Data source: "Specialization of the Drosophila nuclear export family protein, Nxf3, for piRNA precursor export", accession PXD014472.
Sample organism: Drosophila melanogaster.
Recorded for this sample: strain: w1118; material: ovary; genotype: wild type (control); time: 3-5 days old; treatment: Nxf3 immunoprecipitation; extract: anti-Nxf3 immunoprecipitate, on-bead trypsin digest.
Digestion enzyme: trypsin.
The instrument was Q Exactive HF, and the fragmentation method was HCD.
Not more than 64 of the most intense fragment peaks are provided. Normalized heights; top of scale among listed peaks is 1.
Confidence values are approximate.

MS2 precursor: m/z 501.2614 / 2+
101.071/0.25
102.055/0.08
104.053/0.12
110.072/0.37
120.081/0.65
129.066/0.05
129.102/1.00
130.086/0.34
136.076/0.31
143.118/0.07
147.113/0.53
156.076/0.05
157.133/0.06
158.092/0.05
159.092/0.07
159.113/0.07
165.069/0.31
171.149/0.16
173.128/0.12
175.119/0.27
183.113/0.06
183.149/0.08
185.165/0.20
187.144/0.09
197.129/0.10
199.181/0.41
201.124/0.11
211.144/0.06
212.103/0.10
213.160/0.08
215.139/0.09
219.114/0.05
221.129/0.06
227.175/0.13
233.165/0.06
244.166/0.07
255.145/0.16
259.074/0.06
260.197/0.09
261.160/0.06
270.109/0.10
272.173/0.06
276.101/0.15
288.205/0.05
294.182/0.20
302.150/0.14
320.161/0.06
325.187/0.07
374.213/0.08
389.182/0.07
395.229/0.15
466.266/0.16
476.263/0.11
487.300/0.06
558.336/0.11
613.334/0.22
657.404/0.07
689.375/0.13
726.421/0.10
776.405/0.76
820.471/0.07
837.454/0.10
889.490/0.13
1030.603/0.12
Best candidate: M[Oxidation]QIFATFK (confidence 99%)
PTMs: oxidation on M1
Chemical formula: C47H72N10O12S
Calculated mass: 1000.5052 Da
Precursor error: +3.1 ppm
Bonds covered: 6 of 7
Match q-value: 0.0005
Source protein: LD14924p (Nxf3, Q8IQK4)
Location: 1-8
Measured neutral mass: 1000.508 Da
What each peak is: {"immonium Q": 101.071, "immonium M": 104.053, "immonium F": 120.081, "y1-H2O": 129.102, "y1-NH3": 130.086, "y1": 147.113, "b2-CH4SO": 212.103, "b2-NH3": 259.074, "b2": 276.101, "y2": 294.182, "FAT-H2O internal": 302.150, "FAT internal": 320.161, "b3-CH4SO": 325.187, "b3": 389.182, "y3": 395.229, "y4": 466.266, "y5": 613.334, "y6": 726.421, "y7-NH3": 837.454}
Another precursor seems to contribute: VVGSKPLYVALAQR/3 at m/z 500.97, with y1 175.119, y3 374.213, y4 487.300, y5 558.336, y6 657.404, y7 820.471, y9 1030.603